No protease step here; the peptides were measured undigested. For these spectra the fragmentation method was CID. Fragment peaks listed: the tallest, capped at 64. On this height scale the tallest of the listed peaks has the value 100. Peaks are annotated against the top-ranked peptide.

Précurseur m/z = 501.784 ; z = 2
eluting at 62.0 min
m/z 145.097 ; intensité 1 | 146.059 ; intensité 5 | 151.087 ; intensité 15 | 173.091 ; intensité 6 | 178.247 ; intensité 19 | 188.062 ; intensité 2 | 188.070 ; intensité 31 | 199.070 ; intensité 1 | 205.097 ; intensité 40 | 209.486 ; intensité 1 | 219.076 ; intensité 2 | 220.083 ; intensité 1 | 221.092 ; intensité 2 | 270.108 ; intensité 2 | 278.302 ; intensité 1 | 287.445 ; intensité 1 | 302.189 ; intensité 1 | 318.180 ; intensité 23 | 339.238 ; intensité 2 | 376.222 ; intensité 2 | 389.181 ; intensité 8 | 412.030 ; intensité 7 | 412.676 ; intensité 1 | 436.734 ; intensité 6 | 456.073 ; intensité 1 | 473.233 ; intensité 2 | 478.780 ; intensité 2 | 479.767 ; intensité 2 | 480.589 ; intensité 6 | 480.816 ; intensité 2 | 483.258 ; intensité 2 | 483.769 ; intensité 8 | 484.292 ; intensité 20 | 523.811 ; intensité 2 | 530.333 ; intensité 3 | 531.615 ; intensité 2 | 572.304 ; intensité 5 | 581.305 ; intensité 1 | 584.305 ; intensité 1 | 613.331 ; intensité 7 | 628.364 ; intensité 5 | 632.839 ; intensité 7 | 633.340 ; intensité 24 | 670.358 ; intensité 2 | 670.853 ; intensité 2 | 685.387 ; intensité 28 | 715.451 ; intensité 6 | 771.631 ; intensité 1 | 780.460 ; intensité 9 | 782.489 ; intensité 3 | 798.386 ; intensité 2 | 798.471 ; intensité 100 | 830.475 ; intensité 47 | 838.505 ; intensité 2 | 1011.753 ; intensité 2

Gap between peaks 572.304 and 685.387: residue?
It works out to 113.083, which fits leucine or isoleucine (L/I) (residue mass 113.084).

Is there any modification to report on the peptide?
No modification to report.

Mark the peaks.
145.097 [a2]; 173.091 [b2]; 205.097 [y1]; 270.108 [b3-H2O]; 318.180 [y2]; 473.233 [b5]; 530.333 [y4]; 572.304 [b6]; 685.387 [b7]; 715.451 [y6]; 780.460 [b8-H2O]; 798.471 [b8]; 830.475 [y7]

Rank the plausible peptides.
ATDGKVLLW
Confidence in the match: 99%